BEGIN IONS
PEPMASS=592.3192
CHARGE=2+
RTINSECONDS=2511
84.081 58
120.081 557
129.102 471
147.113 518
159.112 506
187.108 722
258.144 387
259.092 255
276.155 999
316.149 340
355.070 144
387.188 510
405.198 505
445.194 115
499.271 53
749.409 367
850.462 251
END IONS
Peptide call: VSFTGGTTTGKK
Conf.: fairly high
Not ruled out: none in contention
Molecular formula: C51H86N14O18
Calculated mass: 1182.6245 Da
Mass error: -0.5 ppm
Matched intensity: 52%
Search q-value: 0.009
Protein: Betaine aldehyde dehydrogenase (betB, Q88CW7)
Species: Pseudomonas putida
Neutral mass: 1182.624 Da
Peak identities: {"imm K-NH3": 84.081, "imm F": 120.081, "y1-H2O": 129.102, "y1": 147.113, "a2": 159.112, "b2": 187.108, "y10(2+)": 499.271, "y8": 749.409, "y9": 850.462}

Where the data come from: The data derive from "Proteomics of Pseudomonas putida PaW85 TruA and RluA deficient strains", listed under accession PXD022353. The specimen is from Pseudomonas putida KT2440. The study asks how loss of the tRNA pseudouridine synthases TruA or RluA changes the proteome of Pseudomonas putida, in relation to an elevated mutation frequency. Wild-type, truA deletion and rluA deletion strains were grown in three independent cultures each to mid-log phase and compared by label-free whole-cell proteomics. Conditions of this sample: strain: PaW85 (KT2440 isogenic); material: whole cells; genotype: rluA deletion; medium: M9 glucose + casamino acids; time: mid-log phase. Peptides were produced with trypsin as the protease. Source instrument: LTQ Orbitrap XL.